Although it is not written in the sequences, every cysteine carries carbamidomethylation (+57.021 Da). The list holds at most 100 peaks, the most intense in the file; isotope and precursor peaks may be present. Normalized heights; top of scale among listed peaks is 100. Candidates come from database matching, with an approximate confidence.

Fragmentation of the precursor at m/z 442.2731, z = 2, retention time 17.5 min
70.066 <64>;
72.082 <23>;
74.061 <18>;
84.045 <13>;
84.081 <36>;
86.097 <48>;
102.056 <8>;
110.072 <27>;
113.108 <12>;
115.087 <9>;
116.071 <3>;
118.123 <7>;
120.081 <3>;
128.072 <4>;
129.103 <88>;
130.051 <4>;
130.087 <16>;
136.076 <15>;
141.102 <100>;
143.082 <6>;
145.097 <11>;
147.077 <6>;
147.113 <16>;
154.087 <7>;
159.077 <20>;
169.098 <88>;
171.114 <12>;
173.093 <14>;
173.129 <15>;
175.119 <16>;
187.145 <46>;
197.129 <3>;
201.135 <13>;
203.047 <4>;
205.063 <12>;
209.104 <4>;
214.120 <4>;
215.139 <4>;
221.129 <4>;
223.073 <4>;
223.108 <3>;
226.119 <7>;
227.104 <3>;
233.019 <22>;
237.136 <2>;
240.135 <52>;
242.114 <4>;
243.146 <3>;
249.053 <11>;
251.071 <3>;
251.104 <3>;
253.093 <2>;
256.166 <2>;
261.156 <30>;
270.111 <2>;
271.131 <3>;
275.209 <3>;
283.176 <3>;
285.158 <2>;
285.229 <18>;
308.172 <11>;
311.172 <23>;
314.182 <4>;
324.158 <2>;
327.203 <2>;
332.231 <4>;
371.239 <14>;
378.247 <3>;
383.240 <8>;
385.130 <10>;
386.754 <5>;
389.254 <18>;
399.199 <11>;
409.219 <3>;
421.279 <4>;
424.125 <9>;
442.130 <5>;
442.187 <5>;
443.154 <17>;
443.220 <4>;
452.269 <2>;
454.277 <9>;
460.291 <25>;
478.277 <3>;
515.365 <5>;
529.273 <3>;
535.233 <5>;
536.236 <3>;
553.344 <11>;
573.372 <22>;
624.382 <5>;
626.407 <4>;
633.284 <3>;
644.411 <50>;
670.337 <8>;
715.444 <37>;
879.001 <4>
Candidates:
#1 (+26.02)-AAAALAGGKK, 85%
PTMs: an acetaldehyde adduct on the N-terminus
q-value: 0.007
Measured neutral mass: 882.532 Da
Residues the ladder does not order: A1-A2
Peaks accounted for: 70.066 a1, 84.081 Imm-K-NH3, 86.097 Imm-L/I, 115.087 int. AA-CO, 129.103 y1-H2O, 130.087 y1-NH3, 141.102 a2, 143.082 int. AA, 147.113 y1, 169.098 b2, 214.120 int. AAA, 240.135 b3, 243.146 int. GGK, 256.166 int. AAL, 275.209 y2, 283.176 a4, 311.172 b4, 314.182 int. AGGK, 327.203 int. AAAL, 332.231 y3, 371.239 y4-H2O, 389.254 y4, 460.291 y5, 573.372 y6, 644.411 y7, 715.444 y8

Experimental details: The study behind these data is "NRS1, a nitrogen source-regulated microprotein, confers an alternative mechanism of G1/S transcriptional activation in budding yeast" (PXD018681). Material from Saccharomyces cerevisiae was analysed. The sample: strain: S288C (BY4741); material: cells; extract: anti-MYC immunoprecipitate. Digestion of the proteins employed trypsin. Mass spectrometer used: Q Exactive HF.